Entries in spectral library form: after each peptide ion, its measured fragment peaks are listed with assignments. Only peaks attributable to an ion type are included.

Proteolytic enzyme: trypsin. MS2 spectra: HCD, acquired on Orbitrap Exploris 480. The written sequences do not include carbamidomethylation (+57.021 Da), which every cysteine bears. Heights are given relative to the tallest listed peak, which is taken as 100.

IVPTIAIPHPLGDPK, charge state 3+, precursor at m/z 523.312
110.071|10 [immonium H],
129.102|17 [y1-H2O],
130.086|6 [y1-NH3],
143.118|2 [internal LG-CO],
147.113|17 [y1],
157.134|3 [internal IA-CO],
171.113|19 [internal LG],
181.097|15 [internal PT-H2O],
183.149|3 [internal IP-CO],
185.129|3 [internal IA],
185.165|48 [a2],
187.144|6 [internal TI-CO],
197.128|2 [internal VP],
199.108|25 [internal PT],
207.124|4 [internal PH-CO],
211.144|3 [internal IP],
213.160|13 [b2],
215.139|5 [internal TI],
226.155|15 [y2-H2O],
227.139|2 [y2-NH3],
235.119|13 [internal PH],
244.166|100 [y2],
286.177|7 [internal TIA],
294.181|10 [internal PTI-H2O],
312.192|9 [internal PTI],
383.192|30 [internal PLGD],
383.229|29 [internal PTIA],
419.239|3 [internal AIPH],
430.735|3 [y8++],
445.255|2 [internal IPHP],
496.313|8 [internal PTIAI],
593.366|3 [internal PTIAIP],
617.303|44 [internal PHPLGD],
626.351|23 [y6],
763.410|2 [y7],
860.462|34 [y8],
973.538|4 [y9],
1044.583|6 [y10]
Match probability: 0.99